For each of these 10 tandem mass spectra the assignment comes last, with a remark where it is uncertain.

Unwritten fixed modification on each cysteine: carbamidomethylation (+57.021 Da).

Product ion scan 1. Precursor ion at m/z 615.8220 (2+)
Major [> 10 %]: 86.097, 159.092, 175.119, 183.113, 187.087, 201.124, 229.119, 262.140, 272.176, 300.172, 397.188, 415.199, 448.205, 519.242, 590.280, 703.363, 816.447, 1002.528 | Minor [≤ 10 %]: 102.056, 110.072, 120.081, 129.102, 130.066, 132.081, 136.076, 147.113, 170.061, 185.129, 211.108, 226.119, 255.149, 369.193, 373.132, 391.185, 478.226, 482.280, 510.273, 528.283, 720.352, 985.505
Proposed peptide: EVWLLAAGEDK (confidence 99%)
Bond coverage: 9 of 10
Protein's organism: Streptomyces rimosus
Measured neutral mass: 1229.629 Da
Ions assigned:
159.092,immonium W
703.363,y_7
201.124,a_2
590.280,y_6
816.447,y_8
519.242,y_5
86.097,immonium L/I
397.188,b_3-18
1002.528,y_9
448.205,y_4
262.140,y_2
272.176,int. WL-28
415.199,b_3
229.119,b_2
300.172,int. WL
129.102,y_1-18
147.113,y_1
510.273,b_4-18
102.056,a_1
211.108,b_2-18
985.505,y_9-17
528.283,b_4
185.129,int. LA
391.185,y_3

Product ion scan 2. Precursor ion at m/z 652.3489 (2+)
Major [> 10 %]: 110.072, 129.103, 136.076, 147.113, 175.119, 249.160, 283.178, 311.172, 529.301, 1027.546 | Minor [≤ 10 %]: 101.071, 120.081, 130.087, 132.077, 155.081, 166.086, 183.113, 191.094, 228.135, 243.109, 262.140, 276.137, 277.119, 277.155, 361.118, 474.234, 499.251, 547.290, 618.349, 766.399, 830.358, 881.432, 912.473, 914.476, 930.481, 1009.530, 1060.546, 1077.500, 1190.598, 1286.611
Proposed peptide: IYPGSEKPAVDK (confidence 99%)
Bond coverage: 6 of 11
Protein's organism: Streptomyces rimosus
Measured neutral mass: 1302.683 Da
Ions assigned:
1027.546,y_10
249.160,a_2
136.076,immonium Y
529.301,y_5
129.103,y_1-18
147.113,y_1
930.481,y_9
130.087,y_1-17
1009.530,y_10-18
262.140,y_2
1190.598,y_11
912.473,y_9-18
155.081,int. PG
277.155,b_2
499.251,int. PGSEK

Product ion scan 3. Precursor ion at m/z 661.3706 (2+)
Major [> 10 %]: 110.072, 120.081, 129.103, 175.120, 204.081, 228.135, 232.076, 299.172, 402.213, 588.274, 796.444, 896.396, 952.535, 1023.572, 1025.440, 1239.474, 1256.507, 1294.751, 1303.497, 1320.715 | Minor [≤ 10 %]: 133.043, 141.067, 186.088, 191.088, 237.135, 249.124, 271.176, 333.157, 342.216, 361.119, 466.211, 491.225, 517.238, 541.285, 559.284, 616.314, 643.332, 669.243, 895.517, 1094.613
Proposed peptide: GGLAAGVANTHVVR (confidence 90%)
Bond coverage: 6 of 13
Protein's organism: Streptomyces rimosus
Measured neutral mass: 1320.727 Da
Ions assigned:
952.535,y_9
1023.572,y_10
175.120,y_1
796.444,y_7
110.072,immonium H
228.135,b_3
299.172,b_4
271.176,a_4
1094.613,y_11
895.517,y_8

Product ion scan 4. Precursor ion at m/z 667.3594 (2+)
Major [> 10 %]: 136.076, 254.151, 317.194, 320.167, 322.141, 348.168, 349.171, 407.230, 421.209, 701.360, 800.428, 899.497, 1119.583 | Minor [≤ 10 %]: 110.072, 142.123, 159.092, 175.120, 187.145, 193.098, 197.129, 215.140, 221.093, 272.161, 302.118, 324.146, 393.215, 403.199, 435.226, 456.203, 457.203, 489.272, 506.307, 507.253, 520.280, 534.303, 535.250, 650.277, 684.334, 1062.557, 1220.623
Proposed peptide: LTGYVVPTADAAR (confidence 99%)
Bond coverage: 8 of 12
Protein's organism: Streptomyces rimosus
Measured neutral mass: 1332.704 Da
Ions assigned:
701.360,y_7
800.428,y_8
899.497,y_9
1119.583,y_11
317.194,y_3
322.141,int. TGY
407.230,a_4
421.209,int. TGYV
254.151,b_3-18
136.076,immonium Y
187.145,a_2
215.140,b_2
175.120,y_1
221.093,int. GY
435.226,b_4
197.129,b_2-18
684.334,y_7-17
1062.557,y_10
193.098,int. GY-28
272.161,b_3
1220.623,y_12

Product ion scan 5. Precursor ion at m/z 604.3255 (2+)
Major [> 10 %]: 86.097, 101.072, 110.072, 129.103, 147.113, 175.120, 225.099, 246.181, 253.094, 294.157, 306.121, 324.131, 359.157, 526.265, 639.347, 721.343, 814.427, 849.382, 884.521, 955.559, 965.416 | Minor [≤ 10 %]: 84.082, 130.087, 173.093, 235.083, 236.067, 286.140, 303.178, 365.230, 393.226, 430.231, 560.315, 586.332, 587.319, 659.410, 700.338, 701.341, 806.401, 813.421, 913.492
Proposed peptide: DHAPQTAQIVK (confidence 99%)
Bond coverage: 6 of 10
Protein's organism: Streptomyces rimosus
Measured neutral mass: 1206.636 Da
Ions assigned:
253.094,b_2
884.521,y_8
324.131,b_3
86.097,immonium L/I
110.072,immonium H
246.181,y_2
955.559,y_9
129.103,y_1-18
849.382,b_8
147.113,y_1
639.347,int. PQTAQI
526.265,int. PQTAQ
225.099,a_2
306.121,b_3-18
101.072,immonium Q
84.082,immonium K-17
235.083,b_2-18
130.087,y_1-17
173.093,int. TA
659.410,y_6

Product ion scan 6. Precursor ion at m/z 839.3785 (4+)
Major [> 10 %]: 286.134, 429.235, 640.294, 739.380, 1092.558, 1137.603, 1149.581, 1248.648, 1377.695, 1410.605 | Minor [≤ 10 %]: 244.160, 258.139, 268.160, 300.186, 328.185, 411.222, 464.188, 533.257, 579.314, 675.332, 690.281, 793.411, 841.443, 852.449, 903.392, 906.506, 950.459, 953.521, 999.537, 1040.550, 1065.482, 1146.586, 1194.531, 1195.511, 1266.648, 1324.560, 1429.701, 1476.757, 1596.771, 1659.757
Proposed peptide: DGLMAYEQDPHGGDPEVNYEPSLTGGLHEAR (confidence 60%)
Measured neutral mass: 3353.485 Da
Ions assigned:
1137.603,y_11
1248.648,y_12-18
286.134,b_3
739.380,y_7
1266.648,y_12
1040.550,y_10
953.521,y_9
464.188,int. PHGGD
1429.701,y_13

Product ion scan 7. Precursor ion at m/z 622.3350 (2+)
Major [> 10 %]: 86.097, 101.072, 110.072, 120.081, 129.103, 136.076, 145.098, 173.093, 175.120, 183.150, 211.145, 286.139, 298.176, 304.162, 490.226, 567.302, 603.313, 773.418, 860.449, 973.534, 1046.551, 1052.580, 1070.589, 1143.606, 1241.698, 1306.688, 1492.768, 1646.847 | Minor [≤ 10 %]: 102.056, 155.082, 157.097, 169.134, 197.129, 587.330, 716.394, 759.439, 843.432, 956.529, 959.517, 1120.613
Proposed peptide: TAPLSGLLGEER as its M+1 isotope (confidence 90%)
Bond coverage: 9 of 11
Measured neutral mass: 1242.655 Da (M+1 peak)
Ions assigned:
860.449,y_8
86.097,immonium L/I
183.150,int. PL-28
1070.589,y_10
175.120,y_1
973.534,y_9
773.418,y_7
211.145,int. PL
603.313,y_5
490.226,y_4
145.098,a_2
173.093,b_2
1052.580,y_10-18
304.162,y_2
298.176,int. PLS
716.394,y_6
102.056,immonium E
155.082,b_2-18

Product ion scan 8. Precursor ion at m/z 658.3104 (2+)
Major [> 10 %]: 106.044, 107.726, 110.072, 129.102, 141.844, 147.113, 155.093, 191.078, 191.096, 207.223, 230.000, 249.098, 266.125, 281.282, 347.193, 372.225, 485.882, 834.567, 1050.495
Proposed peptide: HQEETGSTVAEK (confidence 90%)
Bond coverage: 3 of 11
Protein's organism: Streptomyces rimosus
Measured neutral mass: 1314.606 Da
Ions assigned:
110.072,immonium H
266.125,b_2
1050.495,y_10
129.102,y_1-18
249.098,b_2-17
347.193,y_3
147.113,y_1

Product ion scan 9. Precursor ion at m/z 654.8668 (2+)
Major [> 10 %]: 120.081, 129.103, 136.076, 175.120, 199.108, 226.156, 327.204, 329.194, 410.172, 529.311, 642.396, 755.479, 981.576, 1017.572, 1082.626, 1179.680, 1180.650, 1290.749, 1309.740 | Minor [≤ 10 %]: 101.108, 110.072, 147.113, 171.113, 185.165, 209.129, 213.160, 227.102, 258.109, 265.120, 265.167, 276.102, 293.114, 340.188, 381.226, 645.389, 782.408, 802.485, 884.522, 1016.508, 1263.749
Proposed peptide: KYGGTGLGLSISR (confidence 90%)
Bond coverage: 4 of 12
Measured neutral mass: 1307.719 Da
Ions assigned:
1180.650,y_12
1017.572,y_11
136.076,immonium Y
175.120,y_1
101.108,a_1
802.485,y_8

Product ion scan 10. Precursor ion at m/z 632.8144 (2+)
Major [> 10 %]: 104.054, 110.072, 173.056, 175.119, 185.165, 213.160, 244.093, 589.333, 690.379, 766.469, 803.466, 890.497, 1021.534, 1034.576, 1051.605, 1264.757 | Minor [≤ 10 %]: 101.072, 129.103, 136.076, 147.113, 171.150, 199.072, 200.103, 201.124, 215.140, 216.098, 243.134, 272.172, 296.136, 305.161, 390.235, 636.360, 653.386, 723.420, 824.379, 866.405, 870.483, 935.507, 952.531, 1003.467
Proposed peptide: DGAMSLTAQAATK (confidence 99%)
Bond coverage: 8 of 12
Protein's organism: Streptomyces rimosus
Measured neutral mass: 1263.614 Da
Ions assigned:
244.093,b_3
173.056,b_2
890.497,y_9
690.379,y_7
104.054,immonium M
803.466,y_8
589.333,y_6
1021.534,y_10
390.235,y_4
129.103,y_1-18
147.113,y_1
101.072,immonium Q
216.098,a_3

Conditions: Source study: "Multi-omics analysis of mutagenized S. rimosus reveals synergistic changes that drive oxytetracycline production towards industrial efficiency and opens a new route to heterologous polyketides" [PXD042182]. Organism(s): Streptomyces rimosus subsp. rimosus. The digest was prepared with trypsin. The measurements were made on Q Exactive HF. Fragment peaks have been charge-reduced to 1+ wherever their charge could be determined.